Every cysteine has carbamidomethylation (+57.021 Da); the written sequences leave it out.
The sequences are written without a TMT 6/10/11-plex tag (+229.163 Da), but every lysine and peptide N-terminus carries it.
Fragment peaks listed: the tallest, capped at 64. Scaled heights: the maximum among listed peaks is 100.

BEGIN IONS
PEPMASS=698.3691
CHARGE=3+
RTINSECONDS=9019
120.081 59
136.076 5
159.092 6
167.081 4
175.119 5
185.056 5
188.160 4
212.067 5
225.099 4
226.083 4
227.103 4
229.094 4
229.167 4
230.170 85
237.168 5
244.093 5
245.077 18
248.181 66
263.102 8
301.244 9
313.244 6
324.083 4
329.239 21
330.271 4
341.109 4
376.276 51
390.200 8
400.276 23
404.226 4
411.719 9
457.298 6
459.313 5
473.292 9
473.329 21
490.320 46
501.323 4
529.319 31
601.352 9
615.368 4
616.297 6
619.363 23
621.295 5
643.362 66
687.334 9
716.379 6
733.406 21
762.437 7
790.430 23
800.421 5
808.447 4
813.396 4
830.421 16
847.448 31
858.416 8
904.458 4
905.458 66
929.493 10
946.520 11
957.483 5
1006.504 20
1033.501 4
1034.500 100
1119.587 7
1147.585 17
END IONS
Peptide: VAENFDEIVNNENK
Confidence: 99%
Chemical formula: C85[13C]8H147N21[15N]2O31
Calculated monoisotopic mass: 2092.0842 Da
Matched intensity: 77%
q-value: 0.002
Protein match: Protein disulfide-isomerase A3 (PDIA3, P30101)
Species: Homo sapiens
Peptide ends: one end was not made by the enzyme
Identified fragments: b7 at 1034.50 | whole tag at 230.17 | b4 at 643.36 | b6 at 905.46 | imm. F at 120.08 | y1 at 376.28 | y2 at 490.32 | y5 at 847.45 | b3 at 529.32 | b2 at 400.28 | b5 at 790.43 | y3 at 619.36 | b1 at 329.24 | y4 at 733.41 | a7 at 1006.50 | int. DE at 245.08 | b8 at 1147.59 | y5-NH3 at 830.42 | y6 at 946.52 | y6-NH3 at 929.49 | a1 at 301.24 | y3-H2O at 601.35 | y2-NH3 at 473.29 | int. FD at 263.10 | a5 at 762.44 | a8 at 1119.59 | y4-NH3 at 716.38 | int. EN at 244.09 | a4 at 615.37 | a3 at 501.32 | int. EN-H2O at 226.08 | int. NN at 229.09

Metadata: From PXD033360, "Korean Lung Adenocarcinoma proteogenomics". The sample analysed here came from Homo sapiens. Sample conditions: material: lung tissue; clinical group: never-smoker lung adenocarcinoma without EGFR or ALK alteration; extract: tryptic peptides, high-pH reversed-phase fraction, global proteome; fraction: 24. The proteins underwent trypsin digestion. Peptides were fragmented with HCD and the spectra were recorded on Q Exactive.